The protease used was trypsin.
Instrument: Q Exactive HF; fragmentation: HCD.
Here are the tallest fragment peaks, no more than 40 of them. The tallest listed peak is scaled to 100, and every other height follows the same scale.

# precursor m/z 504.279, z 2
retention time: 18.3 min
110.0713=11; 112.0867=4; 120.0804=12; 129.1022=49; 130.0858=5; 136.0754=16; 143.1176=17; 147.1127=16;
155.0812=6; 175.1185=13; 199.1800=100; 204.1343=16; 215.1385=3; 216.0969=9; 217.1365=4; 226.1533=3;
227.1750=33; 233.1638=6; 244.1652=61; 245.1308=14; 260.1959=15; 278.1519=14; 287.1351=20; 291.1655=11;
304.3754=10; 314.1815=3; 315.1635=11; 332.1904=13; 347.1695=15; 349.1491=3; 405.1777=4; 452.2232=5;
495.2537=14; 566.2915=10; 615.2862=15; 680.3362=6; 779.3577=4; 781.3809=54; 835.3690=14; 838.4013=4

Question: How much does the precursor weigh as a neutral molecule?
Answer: In daltons, 1006.543, from (m/z − 1.00728) × 2.

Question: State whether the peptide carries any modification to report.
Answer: The answer is no.

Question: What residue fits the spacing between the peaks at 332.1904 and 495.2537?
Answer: The match is tyrosine (Y): gap 163.0633, residue mass 163.0633.

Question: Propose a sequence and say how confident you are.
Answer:
1. IITNAYQGK, very high, 99%

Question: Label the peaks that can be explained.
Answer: {"y1-H2O": 129.1022, "y1-NH3": 130.0858, "Y immonium": 136.0754, "y1": 147.1127, "a2": 199.1800, "y2": 204.1343, "IT internal": 215.1385, "TN internal": 216.0969, "b2": 227.1750, "TNA internal": 287.1351, "y3-H2O": 314.1815, "y3-NH3": 315.1635, "y3": 332.1904, "NAY internal": 349.1491, "y4": 495.2537, "y5": 566.2915, "y6": 680.3362, "y7": 781.3809}

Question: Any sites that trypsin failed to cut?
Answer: The peptide contains none.

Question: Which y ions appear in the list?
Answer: y1, y2, y3, y4, y5, y6 and y7.

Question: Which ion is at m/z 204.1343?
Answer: The annotation at m/z 204.1343 is y2, which stands for the last 2 residues (GK), charge 1+.

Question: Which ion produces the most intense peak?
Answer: Assignment for m/z 199.1800: a2, i.e. the first 2 residues (II), charge 1+, minus CO.